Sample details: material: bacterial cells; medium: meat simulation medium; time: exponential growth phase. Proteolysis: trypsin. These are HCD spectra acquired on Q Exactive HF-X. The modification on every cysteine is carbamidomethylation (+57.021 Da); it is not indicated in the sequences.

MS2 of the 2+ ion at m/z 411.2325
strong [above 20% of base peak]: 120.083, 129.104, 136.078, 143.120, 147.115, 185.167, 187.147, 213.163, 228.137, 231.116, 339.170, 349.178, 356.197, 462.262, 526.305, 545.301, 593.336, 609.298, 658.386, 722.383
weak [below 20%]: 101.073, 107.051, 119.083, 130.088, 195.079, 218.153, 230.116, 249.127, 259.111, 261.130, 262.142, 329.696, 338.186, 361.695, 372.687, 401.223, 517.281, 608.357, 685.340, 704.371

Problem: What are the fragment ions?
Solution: 147.115 [y1]; 262.142 [y2]; 349.178 [y3]; 462.262 [y4]; 609.298 [y5]; 722.383 [y6]; 361.695 [y6++]; 213.163 [b2]; 129.104 [y1-H2O]; 130.088 [y1-NH3]; 545.301 [y5-CH4SO]; 658.386 [y6-CH4SO]; 704.371 [y6-H2O]; 329.696 [y6-CH4SO++]; 185.167 [a2]

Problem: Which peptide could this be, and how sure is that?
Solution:
1) VLM[Oxidation]LSDK (99%)

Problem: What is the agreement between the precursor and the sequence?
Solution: The deviation from the calculated m/z of 411.2255 is +17.0 ppm.